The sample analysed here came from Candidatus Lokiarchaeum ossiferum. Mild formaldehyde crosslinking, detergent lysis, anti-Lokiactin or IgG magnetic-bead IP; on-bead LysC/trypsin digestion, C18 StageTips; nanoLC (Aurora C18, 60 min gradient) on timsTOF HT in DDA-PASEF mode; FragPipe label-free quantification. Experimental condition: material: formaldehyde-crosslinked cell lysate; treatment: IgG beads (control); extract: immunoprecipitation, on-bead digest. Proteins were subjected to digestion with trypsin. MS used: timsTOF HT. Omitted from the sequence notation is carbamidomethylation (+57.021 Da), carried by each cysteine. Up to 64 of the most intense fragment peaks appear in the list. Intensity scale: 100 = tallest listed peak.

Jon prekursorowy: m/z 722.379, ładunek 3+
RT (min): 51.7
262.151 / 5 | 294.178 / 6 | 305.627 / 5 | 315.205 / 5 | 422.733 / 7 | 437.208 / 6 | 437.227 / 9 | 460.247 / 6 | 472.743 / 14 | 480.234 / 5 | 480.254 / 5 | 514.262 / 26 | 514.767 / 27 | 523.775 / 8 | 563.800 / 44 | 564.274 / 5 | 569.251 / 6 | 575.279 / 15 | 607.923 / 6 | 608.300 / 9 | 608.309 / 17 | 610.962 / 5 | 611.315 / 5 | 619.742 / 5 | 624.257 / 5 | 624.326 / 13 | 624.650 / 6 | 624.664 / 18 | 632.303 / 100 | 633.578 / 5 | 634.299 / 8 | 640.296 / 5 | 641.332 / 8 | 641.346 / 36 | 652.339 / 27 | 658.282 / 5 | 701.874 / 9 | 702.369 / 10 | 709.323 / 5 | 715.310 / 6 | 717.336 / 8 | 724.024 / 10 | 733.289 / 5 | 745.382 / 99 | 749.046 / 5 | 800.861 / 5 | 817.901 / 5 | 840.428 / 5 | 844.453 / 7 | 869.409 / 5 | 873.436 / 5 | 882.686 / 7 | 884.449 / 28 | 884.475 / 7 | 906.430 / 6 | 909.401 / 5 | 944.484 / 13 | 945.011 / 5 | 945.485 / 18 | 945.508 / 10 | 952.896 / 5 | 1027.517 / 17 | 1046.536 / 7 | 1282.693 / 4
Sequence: YIPPVADGAPPAATVLGDGIDR (prob. 90%)
Mods: none
Molecular formula: C97H153N25O31
Calculated mass: 2164.1164 Da
Share of listed intensity explained: 38%
Backbone bonds with an ion: 7 of 21
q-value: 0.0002
Source protein: FAD-binding PCMH-type domain-containing protein (NEF87_004856, A0ABY6I174)
Location: 135-156
Taxon: Candidatus Lokiarchaeum
Neutral mass: 2164.115 Da
Order not shown by the fragments: Y1-A9, P10-A13, G19-R22
Assignments: 460.247 y(4), 575.279 y(5), 632.303 y(6), 745.382 y(7), 844.453 y(8), 422.733 y(8)++, 945.508 y(9), 641.346 y(13)++, 884.449 b(9)